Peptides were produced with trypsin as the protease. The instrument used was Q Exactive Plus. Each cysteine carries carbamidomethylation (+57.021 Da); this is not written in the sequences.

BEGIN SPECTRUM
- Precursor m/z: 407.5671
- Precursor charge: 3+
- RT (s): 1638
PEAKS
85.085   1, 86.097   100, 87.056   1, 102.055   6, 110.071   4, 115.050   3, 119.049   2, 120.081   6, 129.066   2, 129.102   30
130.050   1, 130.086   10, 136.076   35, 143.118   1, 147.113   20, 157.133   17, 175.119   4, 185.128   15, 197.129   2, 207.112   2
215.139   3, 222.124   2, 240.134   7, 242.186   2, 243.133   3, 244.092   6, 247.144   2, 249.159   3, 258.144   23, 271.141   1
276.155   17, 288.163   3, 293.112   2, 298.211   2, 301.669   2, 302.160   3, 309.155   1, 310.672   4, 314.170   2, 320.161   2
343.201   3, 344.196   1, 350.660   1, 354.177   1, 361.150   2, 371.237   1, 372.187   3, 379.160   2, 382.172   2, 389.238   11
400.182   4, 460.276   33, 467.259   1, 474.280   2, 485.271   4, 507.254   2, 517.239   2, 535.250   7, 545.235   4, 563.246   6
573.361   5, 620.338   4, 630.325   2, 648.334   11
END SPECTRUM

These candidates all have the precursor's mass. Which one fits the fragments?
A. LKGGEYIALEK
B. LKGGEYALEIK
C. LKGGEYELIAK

A, namely LKGGEYIALEK. b and y ion matches: 8 for A, 6 for B and 5 for C.

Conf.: high, 99%
Labelled peaks: 86.10 (Imm-L/I) | 87.06 (internal-GG-CO) | 102.06 (Imm-E) | 115.05 (internal-GG) | 129.10 (y1-H2O) | 130.09 (y1-NH3) | 136.08 (Imm-Y) | 147.11 (y1) | 157.13 (internal-IA-CO) | 185.13 (internal-IA) | 215.14 (internal-LE-CO) | 242.19 (b2) | 243.13 (internal-LE) | 244.09 (internal-GGE) | 258.14 (y2-H2O) | 276.16 (y2) | 293.11 (internal-EY) | 298.21 (internal-IAL) | 314.17 (internal-ALE) | 372.19 (internal-KGGE) | 389.24 (y3) | 460.28 (y4) | 467.26 (b5-H2O) | 485.27 (b5) | 573.36 (y5) | 620.34 (a6) | 630.33 (b6-H2O) | 648.33 (b6)